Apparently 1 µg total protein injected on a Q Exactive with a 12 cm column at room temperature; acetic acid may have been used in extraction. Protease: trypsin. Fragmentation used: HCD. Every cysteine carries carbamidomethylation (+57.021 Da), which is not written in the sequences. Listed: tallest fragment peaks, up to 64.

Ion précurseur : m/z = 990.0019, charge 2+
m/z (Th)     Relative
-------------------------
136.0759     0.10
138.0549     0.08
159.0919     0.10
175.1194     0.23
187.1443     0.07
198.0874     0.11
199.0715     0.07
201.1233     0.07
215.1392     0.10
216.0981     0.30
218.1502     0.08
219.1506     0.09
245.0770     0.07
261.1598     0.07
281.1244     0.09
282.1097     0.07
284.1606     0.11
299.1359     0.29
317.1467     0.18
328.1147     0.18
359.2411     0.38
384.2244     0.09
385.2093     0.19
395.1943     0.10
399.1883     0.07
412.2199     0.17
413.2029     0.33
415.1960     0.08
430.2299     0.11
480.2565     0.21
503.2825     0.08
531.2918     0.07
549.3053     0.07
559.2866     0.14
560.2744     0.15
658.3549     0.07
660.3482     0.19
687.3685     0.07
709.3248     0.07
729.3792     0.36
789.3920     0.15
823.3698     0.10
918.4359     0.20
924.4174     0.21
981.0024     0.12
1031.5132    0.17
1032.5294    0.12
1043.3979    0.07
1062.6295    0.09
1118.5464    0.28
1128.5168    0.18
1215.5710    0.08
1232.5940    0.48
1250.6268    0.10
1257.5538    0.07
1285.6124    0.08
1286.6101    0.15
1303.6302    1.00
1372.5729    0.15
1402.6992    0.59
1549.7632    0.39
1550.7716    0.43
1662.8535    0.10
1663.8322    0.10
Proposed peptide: QSTLFVANSIEEWDAIR
Confidence in the match: 0.99
PTMs: none | Chemical formula: C88H135N23O29 | Theoretical neutral mass: 1977.9796 Da | Mass error: +4.9 ppm | Bond coverage: 13 of 16 | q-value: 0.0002 | Order not shown by the fragments: Q1-S2, W13-D14, A15-I16
Marked peaks:
159.0919: immonium W
175.1194: y1
187.1443: TL-CO internal
198.0874: b2-H2O
199.0715: b2-NH3
201.1233: SI internal
215.1392: TL internal
216.0981: b2
261.1598: LF internal
299.1359: b3-H2O
317.1467: b3
359.2411: y3
412.2199: b4-H2O
413.2029: b4-NH3
430.2299: b4
559.2866: b5-H2O
560.2744: b5-NH3
658.3549: b6-H2O
660.3482: y5
789.3920: y6
918.4359: y7
981.0024: prec-H2O++
1031.5132: y8
1118.5464: y9
1215.5710: y10-NH3
1232.5940: y10
1285.6124: y11-H2O
1286.6101: y11-NH3
1303.6302: y11
1402.6992: y12
1549.7632: y13
1550.7716: y13 iso1
1662.8535: y14